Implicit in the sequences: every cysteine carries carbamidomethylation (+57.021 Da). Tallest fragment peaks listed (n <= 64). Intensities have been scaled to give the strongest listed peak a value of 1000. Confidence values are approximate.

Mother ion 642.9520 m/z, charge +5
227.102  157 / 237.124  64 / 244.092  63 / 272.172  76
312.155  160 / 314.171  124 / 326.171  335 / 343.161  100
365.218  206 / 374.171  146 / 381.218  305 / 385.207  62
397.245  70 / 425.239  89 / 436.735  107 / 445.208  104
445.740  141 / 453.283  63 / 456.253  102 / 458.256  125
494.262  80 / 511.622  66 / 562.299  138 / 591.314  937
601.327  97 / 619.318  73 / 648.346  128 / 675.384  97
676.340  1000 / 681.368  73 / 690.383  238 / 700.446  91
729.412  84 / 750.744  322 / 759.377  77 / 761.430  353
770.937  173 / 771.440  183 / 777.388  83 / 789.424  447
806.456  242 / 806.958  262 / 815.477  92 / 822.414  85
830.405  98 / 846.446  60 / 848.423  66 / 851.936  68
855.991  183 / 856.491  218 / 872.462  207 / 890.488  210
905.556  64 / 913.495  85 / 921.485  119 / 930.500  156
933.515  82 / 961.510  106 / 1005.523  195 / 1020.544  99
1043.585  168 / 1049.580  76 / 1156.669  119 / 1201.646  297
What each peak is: 365.218: y3 +FAK, 494.262: y4 +E, 591.314: y5 +P, 690.383: y6 +V, 1005.523: y9 +DSI, 1201.646: y11 +PV, 601.327: y11^2+, 913.495: y16^2+, 1020.544: y18^2+ +DV, 750.744: y20^3+ +PI, 456.253: b4, 619.318: b5 +Y, 676.340: b6 +G, 789.424: b7 +I, 445.740: b8^2+ +T, 961.510: b9 +A, 872.462: b8-18, 436.735: b8-18^2+, 648.346: a6, 761.430: a7, 933.515: a9, 227.102: internal PE, 312.155: internal PVD, 326.171: internal PID, 374.171: internal PEF, 397.245: internal SIVP, 425.239: internal PIDV, 445.208: internal PEFA, 562.299: internal PIDVH, 675.384: internal PIDVHL
Possible peptides:
1. ALRDYGITAPIDVHLM[Oxidation]VKPVDSIVPEFAK, firm
PTMs: oxidation on M16 | Calculated monoisotopic mass: 3209.7159 Da | Intensity explained: 62% | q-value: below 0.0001 | Protein: Ribulose-phosphate 3-epimerase (rpe, B6EM47) | Location: 55-83 | Order taken from the database: A1-D4, P10-I11, D12-V13, H14-K18, P19-V20, D21-I23, F27-K29
Likely interfering peptide: DVVAGDVLLLDDGRVQLK, charge 3, m/z 642.36; its peaks: 314.171: b3, 385.207: b4, 700.446: y6, 815.477: y7, 930.500: y8, 1043.585: y9, 1156.669: y10

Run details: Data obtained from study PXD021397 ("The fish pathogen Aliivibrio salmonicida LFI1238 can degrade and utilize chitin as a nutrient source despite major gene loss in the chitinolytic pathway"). The sample is from Aliivibrio salmonicida LFI1238. Recorded for this sample: strain: LFI1238; medium: minimal medium with 1% beta-chitin as sole carbon source; time: mid-exponential phase. The digesting enzyme was trypsin. Instrument used: Q Exactive. Fragmentation used: HCD.